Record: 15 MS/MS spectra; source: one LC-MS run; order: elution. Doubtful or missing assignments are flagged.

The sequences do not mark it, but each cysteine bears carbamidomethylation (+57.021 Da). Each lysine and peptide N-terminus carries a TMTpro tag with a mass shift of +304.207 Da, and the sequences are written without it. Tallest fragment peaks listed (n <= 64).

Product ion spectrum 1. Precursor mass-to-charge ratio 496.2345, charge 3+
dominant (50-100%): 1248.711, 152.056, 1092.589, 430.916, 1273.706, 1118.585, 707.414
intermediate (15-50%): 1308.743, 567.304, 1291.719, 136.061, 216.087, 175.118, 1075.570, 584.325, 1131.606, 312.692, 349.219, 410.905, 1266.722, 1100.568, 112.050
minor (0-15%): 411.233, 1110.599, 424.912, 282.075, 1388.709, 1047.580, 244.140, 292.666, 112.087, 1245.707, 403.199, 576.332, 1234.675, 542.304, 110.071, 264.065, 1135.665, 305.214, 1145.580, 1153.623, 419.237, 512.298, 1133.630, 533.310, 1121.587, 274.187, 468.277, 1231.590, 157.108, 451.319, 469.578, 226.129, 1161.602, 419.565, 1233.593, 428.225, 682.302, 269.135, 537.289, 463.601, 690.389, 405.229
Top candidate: YRT[Phospho]PSRS[Phospho]R (80%); else YRT[Phospho]PS[Phospho]RSR (5%)
These differ only in where the modification sits.
Taxon: Mus musculus
Peak identities for the first candidate: {"112.087": "immonium R-NH3", "157.108": "y1-H2O", "175.118": "y1", "244.140": "y2-H3PO4", "292.666": "y5-H3PO4++", "305.214": "whole tag", "312.692": "b2++", "403.199": "b3++", "468.277": "b1", "584.325": "y5-H3PO4", "682.302": "y5", "707.414": "b3-H3PO4", "1145.580": "b6"}

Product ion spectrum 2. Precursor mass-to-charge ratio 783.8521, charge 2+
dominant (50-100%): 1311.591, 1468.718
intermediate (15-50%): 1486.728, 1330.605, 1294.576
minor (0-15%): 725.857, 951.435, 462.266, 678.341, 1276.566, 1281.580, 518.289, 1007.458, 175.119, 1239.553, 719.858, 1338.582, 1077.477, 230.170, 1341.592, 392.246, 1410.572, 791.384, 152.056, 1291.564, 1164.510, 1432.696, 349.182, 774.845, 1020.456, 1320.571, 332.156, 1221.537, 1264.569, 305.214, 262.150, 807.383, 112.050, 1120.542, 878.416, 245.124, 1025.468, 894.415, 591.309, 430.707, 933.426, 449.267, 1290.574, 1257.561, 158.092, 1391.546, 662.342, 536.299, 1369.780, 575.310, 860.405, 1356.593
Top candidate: SGS[Phospho]GSESELSSR (98%)
Taxon: Mus musculus
Peak identities: {"158.092": "y1-NH3", "175.119": "y1", "245.124": "y2-NH3", "262.150": "y2", "305.214": "whole tag", "332.156": "y3-NH3", "349.182": "y3", "392.246": "b1", "449.267": "b2", "462.266": "y4", "518.289": "b3-H3PO4", "575.310": "b4-H3PO4", "591.309": "y5", "662.342": "b5-H3PO4", "678.341": "y6", "774.845": "precursor-H2O++", "791.384": "b6-H3PO4", "807.383": "y7", "878.416": "b7-H3PO4", "894.415": "y8", "933.426": "y9-H2O", "951.435": "y9", "1007.458": "b8-H3PO4", "1020.456": "y10-H3PO4", "1077.477": "y11-H3PO4", "1120.542": "b9-H3PO4"}

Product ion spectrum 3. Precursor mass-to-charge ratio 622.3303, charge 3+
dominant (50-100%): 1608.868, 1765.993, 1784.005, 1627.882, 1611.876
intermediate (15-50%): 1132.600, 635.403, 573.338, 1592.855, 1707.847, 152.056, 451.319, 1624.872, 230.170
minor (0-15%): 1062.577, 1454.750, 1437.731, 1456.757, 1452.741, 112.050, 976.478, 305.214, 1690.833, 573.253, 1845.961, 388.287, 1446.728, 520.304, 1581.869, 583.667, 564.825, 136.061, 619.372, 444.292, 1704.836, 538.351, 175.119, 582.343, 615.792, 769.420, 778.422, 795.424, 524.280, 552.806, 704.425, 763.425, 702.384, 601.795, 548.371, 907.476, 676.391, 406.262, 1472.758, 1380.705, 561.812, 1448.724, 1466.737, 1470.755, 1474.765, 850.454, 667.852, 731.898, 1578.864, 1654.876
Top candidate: TS[Phospho]ESLKQNNR (70%); else TSES[Phospho]LKQNNR (15%); else another sequence or form (15%)
These differ only in where the modification sits.
Taxon: Mus musculus
Peak identities for the first candidate: {"175.119": "y1", "305.214": "whole tag", "406.262": "b1", "573.253": "b2", "573.338": "y7-H2O++", "582.343": "y7++", "667.852": "b6++", "731.898": "b7++", "1690.833": "b9"}

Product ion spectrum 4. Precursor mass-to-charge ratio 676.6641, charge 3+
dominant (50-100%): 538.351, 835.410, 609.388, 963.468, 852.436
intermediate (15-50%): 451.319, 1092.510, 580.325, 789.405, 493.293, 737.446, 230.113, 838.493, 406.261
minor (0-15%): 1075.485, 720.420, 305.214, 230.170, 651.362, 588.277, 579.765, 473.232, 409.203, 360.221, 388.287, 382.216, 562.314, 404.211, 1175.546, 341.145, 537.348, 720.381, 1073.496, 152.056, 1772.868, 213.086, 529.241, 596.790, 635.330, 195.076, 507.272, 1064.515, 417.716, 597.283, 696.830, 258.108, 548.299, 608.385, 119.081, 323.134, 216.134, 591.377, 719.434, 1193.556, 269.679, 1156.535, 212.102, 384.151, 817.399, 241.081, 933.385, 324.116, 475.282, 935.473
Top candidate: TSSAS[Phospho]DQETQASK (99%)
Taxon: Mus musculus
Peak identities: {"212.102": "TQ-H2O internal", "230.113": "TQ internal", "258.108": "QE internal", "269.679": "y2++", "305.214": "whole tag", "360.221": "y4-H2O++", "406.261": "b1", "451.319": "y1", "475.282": "b2-H2O", "493.293": "b2", "538.351": "y2", "548.299": "y7++", "562.314": "b3-H2O", "580.325": "b3", "591.377": "y3-H2O", "609.388": "y3", "651.362": "b4", "719.434": "y4-H2O", "720.381": "b5-H3PO4", "720.420": "y4-NH3", "737.446": "y4", "835.410": "b6-H3PO4", "838.493": "y5", "933.385": "b6", "963.468": "b7-H3PO4", "1092.510": "b8-H3PO4", "1193.556": "b9-H3PO4"}

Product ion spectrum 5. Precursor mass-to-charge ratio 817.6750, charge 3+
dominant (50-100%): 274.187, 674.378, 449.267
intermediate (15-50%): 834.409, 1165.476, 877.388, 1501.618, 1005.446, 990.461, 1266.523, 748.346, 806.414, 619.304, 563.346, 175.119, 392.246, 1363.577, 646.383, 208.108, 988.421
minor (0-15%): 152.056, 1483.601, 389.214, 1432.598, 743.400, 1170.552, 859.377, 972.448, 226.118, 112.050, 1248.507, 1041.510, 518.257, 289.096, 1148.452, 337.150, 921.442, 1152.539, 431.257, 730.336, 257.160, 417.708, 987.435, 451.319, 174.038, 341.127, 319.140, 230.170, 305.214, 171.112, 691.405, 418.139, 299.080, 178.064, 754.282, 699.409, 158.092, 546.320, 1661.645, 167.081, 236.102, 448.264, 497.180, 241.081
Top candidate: SGPQCSS[Phospho]PTCQEETEDVR (99%)
Taxon: Mus musculus
Peak identities: {"158.092": "y1-NH3", "175.119": "y1", "226.118": "PQ internal", "257.160": "y2-NH3", "274.187": "y2", "289.096": "QC internal", "305.214": "whole tag", "389.214": "y3", "392.246": "b1", "418.139": "CQE internal", "431.257": "b2-H2O", "449.267": "b2", "518.257": "y4", "546.320": "b3", "619.304": "y5", "646.383": "a4", "674.378": "b4", "730.336": "y6-H2O", "748.346": "y6", "806.414": "a5", "834.409": "b5", "859.377": "y7-H2O", "877.388": "y7", "921.442": "b6", "987.435": "y8-H2O", "988.421": "y8-NH3", "990.461": "b7-H3PO4", "1005.446": "y8", "1148.452": "y9-NH3", "1165.476": "y9", "1248.507": "y10-H2O", "1266.523": "y10", "1363.577": "y11", "1432.598": "y12-H3PO4"}

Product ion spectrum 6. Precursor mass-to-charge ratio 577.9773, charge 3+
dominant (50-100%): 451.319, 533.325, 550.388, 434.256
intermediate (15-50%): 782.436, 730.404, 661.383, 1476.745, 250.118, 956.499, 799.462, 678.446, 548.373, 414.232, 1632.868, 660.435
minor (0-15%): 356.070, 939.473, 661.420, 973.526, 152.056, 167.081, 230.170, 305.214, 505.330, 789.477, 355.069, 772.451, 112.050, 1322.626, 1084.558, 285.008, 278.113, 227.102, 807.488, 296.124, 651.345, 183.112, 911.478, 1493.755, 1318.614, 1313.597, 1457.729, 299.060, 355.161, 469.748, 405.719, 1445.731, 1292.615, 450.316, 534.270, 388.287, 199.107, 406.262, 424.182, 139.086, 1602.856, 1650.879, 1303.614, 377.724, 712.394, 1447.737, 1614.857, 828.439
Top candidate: EVQS[Phospho]PEQVK (99%)
Taxon: Mus musculus
Peak identities: {"199.107": "PE-CO internal", "227.102": "PE internal", "305.214": "whole tag", "355.161": "PEQ internal", "406.262": "a1", "434.256": "b1", "451.319": "y1", "505.330": "a2", "533.325": "b2", "550.388": "y2", "660.435": "y3-H2O", "661.383": "b3", "661.420": "y3-NH3", "678.446": "y3", "730.404": "b4-H3PO4", "789.477": "y4-H2O", "807.488": "y4", "956.499": "b6-H3PO4", "1084.558": "b7-H3PO4"}

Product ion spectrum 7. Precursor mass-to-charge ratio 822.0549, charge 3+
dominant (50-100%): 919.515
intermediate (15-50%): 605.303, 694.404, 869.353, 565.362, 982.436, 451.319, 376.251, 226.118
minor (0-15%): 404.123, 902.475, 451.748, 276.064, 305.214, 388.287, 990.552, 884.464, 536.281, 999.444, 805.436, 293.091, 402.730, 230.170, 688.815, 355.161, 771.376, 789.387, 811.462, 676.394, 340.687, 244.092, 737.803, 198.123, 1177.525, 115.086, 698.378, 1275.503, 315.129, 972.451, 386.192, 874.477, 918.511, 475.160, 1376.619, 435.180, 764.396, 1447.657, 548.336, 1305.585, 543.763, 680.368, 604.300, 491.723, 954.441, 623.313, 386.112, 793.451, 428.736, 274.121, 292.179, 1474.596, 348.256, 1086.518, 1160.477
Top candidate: ACS[Phospho]PSLCDQAAPQENK (95%)
Taxon: Mus musculus
Peak identities: {"198.123": "PQ-CO internal", "226.118": "PQ internal", "244.092": "DQ internal", "274.121": "LC internal", "276.064": "CD internal", "305.214": "whole tag", "315.129": "DQA internal", "348.256": "a1", "355.161": "PQE internal", "376.251": "b1", "402.730": "y4-H2O++", "404.123": "CDQ internal", "451.319": "y1", "451.748": "y5-NH3++", "475.160": "CDQA internal", "536.281": "b2", "548.336": "y2-NH3", "565.362": "y2", "605.303": "b3-H3PO4", "676.394": "y3-H2O", "694.404": "y3", "805.436": "y4-NH3", "869.353": "b5-H2O", "902.475": "b6-H3PO4", "919.515": "y5", "982.436": "b6-H2O", "990.552": "y6", "1160.477": "b7", "1177.525": "b8-H3PO4", "1275.503": "b8", "1305.585": "b9-H3PO4", "1376.619": "b10-H3PO4", "1447.657": "b11-H3PO4", "1474.596": "b10"}

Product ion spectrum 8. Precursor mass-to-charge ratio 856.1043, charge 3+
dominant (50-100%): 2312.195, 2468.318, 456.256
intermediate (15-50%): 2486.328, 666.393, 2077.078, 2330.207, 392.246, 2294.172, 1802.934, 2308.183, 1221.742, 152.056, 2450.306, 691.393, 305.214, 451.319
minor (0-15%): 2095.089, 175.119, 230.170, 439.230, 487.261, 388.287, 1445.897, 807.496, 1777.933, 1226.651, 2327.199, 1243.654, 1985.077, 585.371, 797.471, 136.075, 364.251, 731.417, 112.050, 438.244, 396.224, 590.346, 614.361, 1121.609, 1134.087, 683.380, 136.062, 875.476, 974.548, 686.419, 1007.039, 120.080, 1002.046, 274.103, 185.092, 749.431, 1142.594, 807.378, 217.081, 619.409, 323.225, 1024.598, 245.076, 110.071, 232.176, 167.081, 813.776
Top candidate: SPTTPSVFSPSGNRT[Phospho]PIPPSR (95%)
Taxon: Mus musculus
Peak identities: {"120.080": "immonium F", "175.119": "y1", "305.214": "whole tag", "364.251": "a1", "392.246": "b1", "438.244": "y4-H2O", "439.230": "y4-NH3", "456.256": "y4", "590.346": "b3", "666.393": "y6", "691.393": "b4", "749.431": "y7-H3PO4", "875.476": "b6", "974.548": "b7", "1007.039": "b17-H3PO4++", "1121.609": "b8", "1777.933": "y17-H3PO4", "1802.934": "b15-H3PO4", "2077.078": "y20-H3PO4"}

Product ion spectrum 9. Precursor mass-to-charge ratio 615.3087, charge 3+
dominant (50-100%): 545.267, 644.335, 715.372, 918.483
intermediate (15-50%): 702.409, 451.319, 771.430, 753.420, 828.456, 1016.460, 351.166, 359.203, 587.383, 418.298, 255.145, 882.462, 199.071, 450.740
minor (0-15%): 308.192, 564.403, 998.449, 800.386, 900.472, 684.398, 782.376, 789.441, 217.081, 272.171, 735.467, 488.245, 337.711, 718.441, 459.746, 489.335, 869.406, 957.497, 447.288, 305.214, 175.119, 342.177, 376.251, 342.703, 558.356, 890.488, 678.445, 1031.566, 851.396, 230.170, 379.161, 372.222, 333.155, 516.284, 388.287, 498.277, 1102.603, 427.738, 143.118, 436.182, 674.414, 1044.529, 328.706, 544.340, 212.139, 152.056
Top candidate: LAS[Phospho]GSSELAVGESPR (99%)
Taxon: Mus musculus
Peak identities: {"175.119": "y1", "199.071": "SE-H2O internal", "217.081": "SE internal", "255.145": "y2-NH3", "272.171": "y2", "305.214": "whole tag", "342.177": "y3-NH3", "359.203": "y3", "418.298": "b1", "488.245": "y4", "489.335": "b2", "545.267": "y5", "558.356": "b3-H3PO4", "644.335": "y6", "702.409": "b5-H3PO4", "715.372": "y7", "782.376": "b5-H2O", "789.441": "b6-H3PO4", "800.386": "b5", "828.456": "y8", "869.406": "b6-H2O", "918.483": "b7-H3PO4", "957.497": "y9", "998.449": "b7-H2O", "1016.460": "b7", "1031.566": "b8-H3PO4", "1044.529": "y10", "1102.603": "b9-H3PO4"}

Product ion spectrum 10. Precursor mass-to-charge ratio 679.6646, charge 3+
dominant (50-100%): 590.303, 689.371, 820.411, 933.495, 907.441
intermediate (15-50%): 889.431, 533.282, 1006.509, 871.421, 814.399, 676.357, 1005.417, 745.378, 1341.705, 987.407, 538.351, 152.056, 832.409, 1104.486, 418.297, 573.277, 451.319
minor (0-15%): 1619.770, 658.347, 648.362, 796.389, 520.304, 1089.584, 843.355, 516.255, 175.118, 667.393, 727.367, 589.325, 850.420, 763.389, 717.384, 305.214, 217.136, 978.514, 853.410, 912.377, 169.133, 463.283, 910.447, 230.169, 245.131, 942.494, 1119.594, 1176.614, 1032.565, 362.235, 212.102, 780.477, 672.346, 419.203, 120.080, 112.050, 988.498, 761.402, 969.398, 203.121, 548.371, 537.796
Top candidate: GTGS[Phospho]SSSGVLMVGPNFR (70%); else GTGSS[Phospho]SSGVLMVGPNFR (15%); else GTGSSS[Phospho]SGVLMVGPNFR (10%)
These differ only in where the modification sits.
Taxon: Mus musculus
Peak identities for the first candidate: {"120.080": "immonium F", "175.118": "y1", "212.102": "PN internal", "217.136": "LM-CO internal", "245.131": "LM internal", "305.214": "whole tag", "362.235": "b1", "419.203": "y3-NH3", "463.283": "b2", "516.255": "y4-NH3", "520.304": "b3", "533.282": "y4", "573.277": "y5-NH3", "589.325": "b4-H3PO4", "590.303": "y5", "672.346": "y6-NH3", "676.357": "b5-H3PO4", "689.371": "y6", "763.389": "b6-H3PO4", "820.411": "y7", "843.355": "b6-H2O", "850.420": "b7-H3PO4", "907.441": "b8-H3PO4", "933.495": "y8", "987.407": "b8-H2O", "1005.417": "b8", "1006.509": "b9-H3PO4", "1032.565": "y9", "1089.584": "y10", "1104.486": "b9", "1119.594": "b10-H3PO4", "1176.614": "y11"}

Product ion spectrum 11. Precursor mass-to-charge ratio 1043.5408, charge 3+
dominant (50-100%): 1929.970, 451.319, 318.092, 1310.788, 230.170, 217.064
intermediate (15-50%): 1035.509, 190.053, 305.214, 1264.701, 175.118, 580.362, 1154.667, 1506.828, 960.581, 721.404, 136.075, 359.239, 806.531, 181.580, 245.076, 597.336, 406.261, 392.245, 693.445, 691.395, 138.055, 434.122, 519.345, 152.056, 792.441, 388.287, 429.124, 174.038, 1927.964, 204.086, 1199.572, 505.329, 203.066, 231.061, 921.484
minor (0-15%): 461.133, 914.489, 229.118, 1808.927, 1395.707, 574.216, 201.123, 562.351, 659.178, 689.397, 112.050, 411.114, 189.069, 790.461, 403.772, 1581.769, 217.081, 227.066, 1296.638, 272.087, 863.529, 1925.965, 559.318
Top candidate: KS[Phospho]EEEALETEGTGASDLLEK (90%)
Taxon: Mus musculus
Peak identities: {"305.214": "whole tag", "403.772": "y4++", "451.319": "y1", "562.351": "y2-H2O", "580.362": "y2", "597.336": "b5-H3PO4++", "689.397": "b7-H3PO4++", "693.445": "y3", "806.531": "y4", "1264.701": "b6-H3PO4", "1506.828": "b8-H3PO4"}

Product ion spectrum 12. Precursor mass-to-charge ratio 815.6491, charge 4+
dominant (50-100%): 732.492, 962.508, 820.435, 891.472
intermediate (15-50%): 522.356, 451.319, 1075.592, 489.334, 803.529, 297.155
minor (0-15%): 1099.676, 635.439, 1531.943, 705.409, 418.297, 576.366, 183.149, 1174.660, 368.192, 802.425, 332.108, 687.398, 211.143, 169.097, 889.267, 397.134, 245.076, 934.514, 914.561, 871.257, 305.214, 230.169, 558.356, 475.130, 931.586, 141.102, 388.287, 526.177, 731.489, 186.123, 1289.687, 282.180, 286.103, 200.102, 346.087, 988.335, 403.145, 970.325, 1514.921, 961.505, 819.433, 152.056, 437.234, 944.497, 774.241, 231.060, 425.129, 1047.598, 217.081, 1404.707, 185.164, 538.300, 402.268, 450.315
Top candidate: LASEDAALVDDDEESDT[Phospho]PAQAPLAK (65%); else LASEDAALVDDDEES[Phospho]DTPAQAPLAK (35%)
These differ only in where the modification sits.
Taxon: Mus musculus
Peak identities for the first candidate: {"141.102": "PA-CO internal", "169.097": "PA internal", "183.149": "PL-CO internal", "200.102": "AQ internal", "211.143": "PL internal", "217.081": "SE internal", "231.060": "DD internal", "245.076": "ED internal", "282.180": "APL internal", "297.155": "PAQ internal", "305.214": "whole tag", "332.108": "SED internal", "346.087": "DDD internal", "368.192": "PAQA internal", "402.268": "y5++", "403.145": "ASED internal", "418.297": "b1", "451.319": "y1", "475.130": "DDDE internal", "489.334": "b2", "522.356": "y2", "558.356": "b3-H2O", "576.366": "b3", "635.439": "y3", "687.398": "b4-H2O", "705.409": "b4", "732.492": "y4", "802.425": "b5-H2O", "803.529": "y5", "820.435": "b5", "891.472": "b6", "914.561": "y6-NH3", "931.586": "y6", "934.514": "a7", "944.497": "b7-H2O", "962.508": "b7", "1047.598": "a8", "1075.592": "b8", "1099.676": "y8", "1174.660": "b9", "1289.687": "b10", "1404.707": "b11"}

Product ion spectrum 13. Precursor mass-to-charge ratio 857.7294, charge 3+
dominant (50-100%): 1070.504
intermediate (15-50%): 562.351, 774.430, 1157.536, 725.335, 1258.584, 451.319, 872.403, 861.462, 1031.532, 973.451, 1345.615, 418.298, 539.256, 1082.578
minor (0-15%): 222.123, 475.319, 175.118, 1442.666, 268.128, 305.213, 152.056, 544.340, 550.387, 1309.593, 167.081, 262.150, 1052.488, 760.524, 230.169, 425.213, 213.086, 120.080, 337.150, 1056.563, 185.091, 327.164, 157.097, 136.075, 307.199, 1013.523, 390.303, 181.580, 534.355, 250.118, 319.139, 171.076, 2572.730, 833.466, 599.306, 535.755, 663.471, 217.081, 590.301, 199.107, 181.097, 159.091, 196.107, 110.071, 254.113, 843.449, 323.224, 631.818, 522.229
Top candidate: LGSPDSTS[Phospho]PSTSPTFWNYSR (90%); else LGSPDST[Phospho]SPSTSPTFWNYSR (5%)
These differ only in where the modification sits.
Taxon: Mus musculus
Peak identities for the first candidate: {"120.080": "immonium F", "136.075": "immonium Y", "157.097": "SP-CO internal", "159.091": "immonium W", "167.081": "SP-H2O internal", "175.118": "y1", "181.097": "PT-H2O internal", "185.091": "SP internal", "199.107": "PT internal", "213.086": "PD internal", "262.150": "y2", "305.213": "whole tag", "390.303": "a1", "418.298": "b1", "425.213": "y3", "475.319": "b2", "522.229": "y4-NH3", "534.355": "a3", "535.755": "y8++", "539.256": "y4", "544.340": "b3-H2O", "562.351": "b3", "725.335": "y5", "774.430": "b5", "833.466": "a6", "843.449": "b6-H2O", "861.462": "b6", "872.403": "y6", "973.451": "y7", "1031.532": "b8-H3PO4", "1052.488": "y8-H2O", "1070.504": "y8", "1157.536": "y9", "1258.584": "y10", "1345.615": "y11", "1442.666": "y12"}

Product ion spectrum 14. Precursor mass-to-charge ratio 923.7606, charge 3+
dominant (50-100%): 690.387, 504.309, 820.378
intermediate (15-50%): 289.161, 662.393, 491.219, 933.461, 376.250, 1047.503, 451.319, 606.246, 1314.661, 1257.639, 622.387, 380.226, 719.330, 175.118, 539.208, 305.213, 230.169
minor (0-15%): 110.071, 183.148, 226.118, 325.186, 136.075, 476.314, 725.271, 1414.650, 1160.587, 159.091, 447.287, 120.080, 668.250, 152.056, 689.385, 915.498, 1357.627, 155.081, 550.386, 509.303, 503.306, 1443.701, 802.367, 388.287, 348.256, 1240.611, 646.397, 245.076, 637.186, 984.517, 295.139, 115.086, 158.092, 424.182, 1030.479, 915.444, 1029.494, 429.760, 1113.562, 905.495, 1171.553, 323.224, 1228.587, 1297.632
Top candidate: AQWPQS[Phospho]EDEGPLNLTLDSDGGR (99%)
Taxon: Mus musculus
Peak identities: {"155.081": "GP internal", "158.092": "y1-NH3", "159.091": "immonium W", "175.118": "y1", "226.118": "PQ internal", "245.076": "ED internal", "289.161": "y3", "305.213": "whole tag", "325.186": "PLN internal", "348.256": "a1", "376.250": "b1", "476.314": "a2", "491.219": "y5", "504.309": "b2", "606.246": "y6", "637.186": "PQS[Phospho]ED internal", "662.393": "a3", "690.387": "b3", "719.330": "y7", "802.367": "y8-H2O", "820.378": "y8", "915.444": "y9-H2O", "915.498": "b5", "933.461": "y9", "984.517": "b6-H3PO4", "1029.494": "y10-H2O", "1030.479": "y10-NH3", "1047.503": "y10", "1113.562": "b7-H3PO4", "1160.587": "y11", "1228.587": "b8-H3PO4", "1240.611": "y12-NH3", "1257.639": "y12", "1297.632": "y13-NH3", "1314.661": "y13", "1357.627": "b9-H3PO4", "1414.650": "b10-H3PO4", "1443.701": "y14"}

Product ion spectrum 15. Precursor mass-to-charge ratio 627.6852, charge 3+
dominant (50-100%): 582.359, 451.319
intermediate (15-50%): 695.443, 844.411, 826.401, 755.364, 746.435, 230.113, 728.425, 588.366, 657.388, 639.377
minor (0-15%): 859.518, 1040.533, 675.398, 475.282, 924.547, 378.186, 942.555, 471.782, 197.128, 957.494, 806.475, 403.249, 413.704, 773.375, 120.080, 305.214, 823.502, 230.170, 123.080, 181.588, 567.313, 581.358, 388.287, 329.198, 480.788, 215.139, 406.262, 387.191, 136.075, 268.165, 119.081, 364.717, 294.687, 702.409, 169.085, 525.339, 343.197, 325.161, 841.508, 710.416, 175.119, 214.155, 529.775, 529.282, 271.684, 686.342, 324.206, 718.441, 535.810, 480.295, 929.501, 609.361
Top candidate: TS[Phospho]LSALTQLMK (98%)
Taxon: Mus musculus
Peak identities: {"197.128": "LT-H2O internal", "215.139": "LT internal", "230.113": "TQ internal", "305.214": "whole tag", "343.197": "LTQ internal", "406.262": "b1", "451.319": "y1", "475.282": "b2-H3PO4", "582.359": "y2", "588.366": "b3-H3PO4", "675.398": "b4-H3PO4", "686.342": "b3", "695.443": "y3", "746.435": "b5-H3PO4", "755.364": "b4-H2O", "773.375": "b4", "806.475": "y4-NH3", "823.502": "y4", "826.401": "b5-H2O", "844.411": "b5", "859.518": "b6-H3PO4", "924.547": "y5", "929.501": "a6", "957.494": "b6", "1040.533": "b7-H2O"}

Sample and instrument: Material from Mus musculus was analysed. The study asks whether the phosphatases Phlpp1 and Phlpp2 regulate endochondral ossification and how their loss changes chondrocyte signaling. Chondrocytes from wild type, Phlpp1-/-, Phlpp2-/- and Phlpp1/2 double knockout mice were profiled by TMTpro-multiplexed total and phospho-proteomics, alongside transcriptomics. Sample conditions: material: chondrocytes; extract: phosphopeptide enriched (Fe-NTA); fraction: 01. Protease: trypsin. The peptides were measured on Orbitrap Fusion Lumos.